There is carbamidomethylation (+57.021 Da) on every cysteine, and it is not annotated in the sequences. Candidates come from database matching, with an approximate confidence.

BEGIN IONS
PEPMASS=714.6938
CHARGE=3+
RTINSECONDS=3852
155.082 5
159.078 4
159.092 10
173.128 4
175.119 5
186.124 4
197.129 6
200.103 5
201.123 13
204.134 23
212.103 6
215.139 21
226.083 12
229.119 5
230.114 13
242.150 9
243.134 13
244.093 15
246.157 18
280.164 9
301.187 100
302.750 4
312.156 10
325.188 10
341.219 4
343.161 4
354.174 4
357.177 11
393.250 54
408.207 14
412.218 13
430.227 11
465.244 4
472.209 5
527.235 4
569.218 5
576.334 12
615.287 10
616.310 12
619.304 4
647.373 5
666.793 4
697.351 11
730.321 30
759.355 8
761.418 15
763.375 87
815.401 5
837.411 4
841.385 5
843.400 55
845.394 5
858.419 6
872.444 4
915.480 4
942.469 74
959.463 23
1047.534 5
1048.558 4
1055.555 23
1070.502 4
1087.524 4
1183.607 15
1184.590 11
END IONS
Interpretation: SGSFVHDIVLQTQNWEPGK
Match confidence: 0.99
Mass error: +2.5 ppm | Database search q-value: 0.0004 | Organism: Drosophila melanogaster | Precursor neutral mass: 2141.060 Da | Order taken from the database: S1-H6, Q13-N14, G18-K19
Ion assignments:
y3 301.187
b9 942.469
b8 843.400
b7 730.321
y8 959.463
b10 1055.555
y2 204.134
b11 1183.607
y4-H2O 412.218
internal-DI-CO 201.123
internal-QT 230.114
y5 616.310
y4 430.227
immonium W 159.092
b6 615.287
internal-LQ 242.150
y7 858.419
internal-QT-H2O 212.103
internal-DI 229.119
internal-PG 155.082
y7-NH3 841.385
a8 815.401
y9 1087.524
y9-NH3 1070.502
y2-H2O 186.124
internal-VLQ 341.219
internal-VHDI 465.244

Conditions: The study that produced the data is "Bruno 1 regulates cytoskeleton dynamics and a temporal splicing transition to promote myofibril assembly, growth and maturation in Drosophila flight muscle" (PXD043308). Material from Drosophila melanogaster was analysed. Conditions of this sample: material: flight muscle. Proteins were cut into peptides with trypsin. The peptide ions were fragmented by HCD; the mass spectrometer was Q Exactive HF.